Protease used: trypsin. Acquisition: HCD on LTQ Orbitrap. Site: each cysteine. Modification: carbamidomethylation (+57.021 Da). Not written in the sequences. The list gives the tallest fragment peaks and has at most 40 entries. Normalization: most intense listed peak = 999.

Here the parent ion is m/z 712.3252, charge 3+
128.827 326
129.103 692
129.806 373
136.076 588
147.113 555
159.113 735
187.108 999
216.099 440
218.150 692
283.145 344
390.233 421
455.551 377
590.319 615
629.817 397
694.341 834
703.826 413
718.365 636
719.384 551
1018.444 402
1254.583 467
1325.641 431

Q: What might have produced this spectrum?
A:
  VSCYYHAFSSSQQAETAAK (99%)

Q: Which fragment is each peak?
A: y1-H2O = 129.103, Y immonium = 136.076, y1 = 147.113, a2 = 159.113, b2 = 187.108, int SQ = 216.099, y2 = 218.150, y4 = 390.233, y6 = 590.319, y7 = 718.365, y18^2+ = 1018.444, y12 = 1254.583, y13 = 1325.641

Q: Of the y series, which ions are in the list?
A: y1, y2, y4, y6, y7, y12, y13 and y18.

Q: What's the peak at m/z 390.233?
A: The peak at m/z 390.233 comes from y4, that is, the last 4 residues (TAAK), charge 1+.

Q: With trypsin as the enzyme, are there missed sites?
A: No, none.